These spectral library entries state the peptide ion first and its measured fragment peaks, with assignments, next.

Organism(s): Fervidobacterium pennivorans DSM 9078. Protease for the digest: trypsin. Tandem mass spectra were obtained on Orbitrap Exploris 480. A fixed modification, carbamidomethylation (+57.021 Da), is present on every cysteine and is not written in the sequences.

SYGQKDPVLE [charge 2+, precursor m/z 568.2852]
120.081 [7]
129.102 [12]
130.050 [3] [y1-H2O]
135.901 [2]
136.076 [14] [immonium Y]
148.060 [19] [y1]
173.093 [2]
174.088 [4]
175.119 [4]
179.049 [4]
185.092 [100]
202.296 [2]
221.130 [11]
223.108 [19] [a2]
226.553 [22]
229.155 [9]
249.127 [2]
249.159 [9]
251.104 [6] [b2]
252.746 [2]
261.145 [13] [y2]
274.086 [4]
276.100 [10]
277.153 [4]
282.145 [2]
292.096 [28]
321.194 [2]
388.684 [3] [b7^2]
424.221 [3]
426.207 [2]
427.360 [2]
429.212 [3] [b8-H2O^2]
440.250 [3] [internal KDPV]
457.269 [2] [y4]
633.382 [3]
648.269 [2]
651.316 [3] [a6]
661.301 [4] [b6-H2O]
679.302 [7] [b6]
715.311 [2]
722.344 [3]
733.348 [2]
747.409 [2]
776.363 [4] [b7]
823.391 [6]
847.427 [2]
848.469 [3]
862.374 [4]
875.421 [13] [b8]
885.460 [3] [y8]
935.487 [4]
938.395 [2]
Posterior probability: 98%

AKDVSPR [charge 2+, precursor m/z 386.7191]
124.039 [2]
129.066 [14]
129.102 [100]
130.050 [2]
130.086 [14]
136.076 [3]
141.066 [8]
147.113 [18]
155.082 [4]
159.076 [11]
173.092 [10]
175.119 [18] [y1]
183.076 [3]
183.113 [2] [b2-NH3]
187.071 [19]
200.139 [6] [b2]
201.087 [6]
212.104 [2]
212.140 [2]
226.119 [2]
226.547 [8]
240.099 [4]
240.132 [4]
242.186 [3]
255.144 [6] [y2-NH3]
258.109 [8]
258.146 [5]
268.141 [2]
272.172 [6] [y2]
276.157 [2]
297.156 [2] [b3-H2O]
312.119 [2]
315.165 [4] [b3]
322.707 [2]
329.146 [6]
332.193 [11]
342.176 [3] [y3-NH3]
342.693 [4]
351.201 [9] [y6^2]
359.203 [6] [y3]
369.188 [3]
378.222 [4]
398.220 [2]
399.236 [2]
406.735 [6]
415.740 [2]
443.262 [2]
451.260 [6]
458.272 [15] [y4]
460.285 [7]
470.310 [4]
498.306 [7]
506.776 [2]
538.301 [2]
544.295 [3]
573.294 [47] [y5]
599.348 [5]
609.336 [2]
627.344 [11]
644.369 [3]
645.360 [2]
684.406 [6]
685.400 [2]
701.427 [6]
Posterior probability: 99%

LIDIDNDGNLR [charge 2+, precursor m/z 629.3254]
120.081 [8]
129.102 [25]
133.043 [12]
136.076 [52]
141.102 [43]
147.113 [9]
157.134 [12]
158.093 [6] [y1-NH3]
169.079 [5]
169.097 [90]
173.127 [4]
175.119 [30] [y1]
181.061 [4]
185.128 [13]
193.098 [4]
199.180 [79] [a2]
201.123 [17]
226.547 [33]
227.176 [18] [b2]
229.118 [8]
237.134 [4]
240.134 [8]
242.149 [11]
247.111 [85]
258.145 [5]
272.071 [7]
272.172 [11]
282.181 [35]
314.171 [4]
325.224 [6]
329.193 [74]
342.202 [23] [b3]
353.217 [15]
410.174 [8]
444.219 [8]
459.267 [23] [y4]
482.261 [9]
487.738 [6]
544.280 [10]
544.783 [19]
574.291 [7] [y5]
579.798 [6]
580.302 [12]
646.292 [20]
673.335 [5]
688.337 [23] [y6]
774.388 [24]
788.372 [6]
803.364 [43] [y7]
903.426 [23]
904.433 [25]
916.451 [30] [y8]
928.456 [6]
957.458 [5]
967.433 [6]
974.469 [41]
1010.475 [5]
1014.458 [7]
1031.474 [100] [y9]
1087.554 [16]
1088.555 [25]
1144.558 [7] [y10]
1158.584 [12]
1159.589 [16]
Posterior probability: 99%